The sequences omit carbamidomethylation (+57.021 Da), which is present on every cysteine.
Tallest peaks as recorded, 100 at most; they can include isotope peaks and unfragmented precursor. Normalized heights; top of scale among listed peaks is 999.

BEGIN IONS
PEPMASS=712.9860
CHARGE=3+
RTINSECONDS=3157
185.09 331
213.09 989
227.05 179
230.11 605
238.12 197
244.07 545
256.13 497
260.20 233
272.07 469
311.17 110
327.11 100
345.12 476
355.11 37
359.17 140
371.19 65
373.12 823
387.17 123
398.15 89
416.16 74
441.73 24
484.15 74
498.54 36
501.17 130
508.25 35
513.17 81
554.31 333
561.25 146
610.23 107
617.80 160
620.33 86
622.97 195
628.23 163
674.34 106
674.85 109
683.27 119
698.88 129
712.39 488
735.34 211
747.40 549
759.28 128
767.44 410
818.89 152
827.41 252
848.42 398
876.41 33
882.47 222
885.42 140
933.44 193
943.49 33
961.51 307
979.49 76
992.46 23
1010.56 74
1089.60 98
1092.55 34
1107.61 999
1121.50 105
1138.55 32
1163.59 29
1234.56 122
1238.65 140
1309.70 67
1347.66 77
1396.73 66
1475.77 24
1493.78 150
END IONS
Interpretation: [Gln->pyro-Glu]-QCPDCPSAMPKDHQEILK
Confidence in the match: firm, 99%
Elemental formula: C89H141N25O30S3; Monoisotopic mass: 2135.9438 Da; Precursor error: -3.6 ppm; Intensity explained: 53%; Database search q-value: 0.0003; Protein: Fetuin B (fetub, A0A1S3KK24); Protein positions: 144-161; Organism: Salmo salar; Stretches of unproven order: Q1-C2, P3-D4, H13-I16, L17-K18
Peak annotations: 1107.61 = y9, 373.12 = internal-CPD, 244.07 = a2, 256.13 = internal-PSA, 345.12 = internal-CPS, 272.07 = b2, 767.44 = y6, 554.31 = y9(2+), 827.41 = y14(2+), 260.20 = y2, 882.47 = y7, 735.34 = internal-PKDHQE, 238.12 = internal-PSA-H2O, 933.44 = y16(2+), 628.23 = internal-PDCPSA, 818.89 = y14-NH3(2+), 1493.78 = y13, 1238.65 = y10, 387.17 = internal-PSAM, 327.11 = internal-CPS-H2O, 1089.60 = y9-H2O, 1010.56 = y8, 484.15 = b4, 416.16 = internal-CPSA, 1309.70 = y11, 1396.73 = y12, 371.19 = internal-QEI, 508.25 = internal-HQEI, 876.41 = y15-NH3(2+), 441.73 = y7(2+), 1475.77 = y13-H2O

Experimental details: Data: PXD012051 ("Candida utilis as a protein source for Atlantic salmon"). Organism: Salmo salar. Recorded for this sample: material: blood plasma. Digestion: trypsin. Tandem mass spectra were obtained on Q Exactive.